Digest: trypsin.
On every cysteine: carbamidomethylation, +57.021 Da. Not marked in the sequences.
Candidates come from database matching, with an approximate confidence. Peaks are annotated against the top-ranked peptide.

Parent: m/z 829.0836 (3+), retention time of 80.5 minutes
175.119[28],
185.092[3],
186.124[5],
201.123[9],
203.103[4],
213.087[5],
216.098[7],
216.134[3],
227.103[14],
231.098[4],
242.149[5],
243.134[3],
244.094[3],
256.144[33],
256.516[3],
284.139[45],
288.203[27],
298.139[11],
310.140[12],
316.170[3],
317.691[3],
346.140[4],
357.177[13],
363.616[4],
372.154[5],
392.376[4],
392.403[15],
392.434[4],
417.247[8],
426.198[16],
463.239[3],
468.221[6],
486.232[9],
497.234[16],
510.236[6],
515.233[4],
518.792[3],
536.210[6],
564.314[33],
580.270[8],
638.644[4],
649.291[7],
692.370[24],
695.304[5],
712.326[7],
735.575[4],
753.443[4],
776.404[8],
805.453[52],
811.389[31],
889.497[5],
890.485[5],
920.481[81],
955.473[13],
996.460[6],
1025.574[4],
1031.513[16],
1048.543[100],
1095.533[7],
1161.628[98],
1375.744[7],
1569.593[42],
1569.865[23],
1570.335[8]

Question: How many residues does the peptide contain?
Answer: Residue count: 21.

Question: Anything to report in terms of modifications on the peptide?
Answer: No, none.

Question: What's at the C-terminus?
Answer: Arginine [R].

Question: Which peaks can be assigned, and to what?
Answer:
175.12	y1 +R
288.20	y2 +I
417.25	y3 +E
564.31	y4 +F
692.37	y5 +Q
805.45	y6 +I
920.48	y7 +D
1048.54	y8 +Q
1161.63	y9 +L
231.10	b2 +ET
1031.51	y8-NH3
213.09	b2-H2O
310.14	b3-H2O
203.10	a2
216.10	TN internal
227.10	PE internal
242.15	LQ internal
243.13	EI internal
244.09	QD internal
256.14	PW-CO internal
284.14	PW internal
298.14	PEA internal
357.18	LQD internal
426.20	PEAQ internal
497.23	PEAQA internal
510.24	PWPE internal

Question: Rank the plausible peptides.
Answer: ETPWPEAQATNVLQDIQFEIR (prob. 99%)

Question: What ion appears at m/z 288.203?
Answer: The ion y2 accounts for m/z 288.203: the last 2 residues (IR), charge 1+.

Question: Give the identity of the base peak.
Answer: The peak at m/z 1048.543 is the ion y8, which here means the last 8 residues (QDIQFEIR), charge 1+.

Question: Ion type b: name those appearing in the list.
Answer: b2.

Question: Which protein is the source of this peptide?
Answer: Protein CASC3 (A0A5K4F2I5), residues 2387 to 2407 (other genes whose proteins hold it: 1).